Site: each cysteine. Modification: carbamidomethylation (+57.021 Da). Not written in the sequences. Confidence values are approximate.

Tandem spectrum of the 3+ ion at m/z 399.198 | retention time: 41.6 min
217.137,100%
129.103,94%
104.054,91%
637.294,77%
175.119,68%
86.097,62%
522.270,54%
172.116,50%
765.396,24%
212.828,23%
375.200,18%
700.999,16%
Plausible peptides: {"MLGEKDFAER": "99%"}
Modifications: none
Elemental formula: C51H82N14O17S
Monoisotopic mass: 1194.5703 Da
Matched intensity: 73%
Protein match: Glutamate--tRNA ligase (gltX, A0A4Y4B246)
Protein positions: 344-353
Neutral mass: 1194.572 Da
Labelled peaks:
86.097 → L/I immonium
104.054 → M immonium
175.119 → y1
217.137 → a2
375.200 → y3
522.270 → y4
637.294 → y5
765.396 → y6

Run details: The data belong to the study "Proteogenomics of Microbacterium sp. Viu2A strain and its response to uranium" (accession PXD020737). Sample: Microbacterium sp. Proteins separated briefly by SDS-PAGE, excised as polyacrylamide bands, trypsin-digested; peptides analysed by nanoLC-MS/MS on a Q Exactive HF with a 180-min gradient. Experimental condition: strain: Viu2A. The proteins had been digested by trypsin. The mass spectrometer was Q Exactive HF.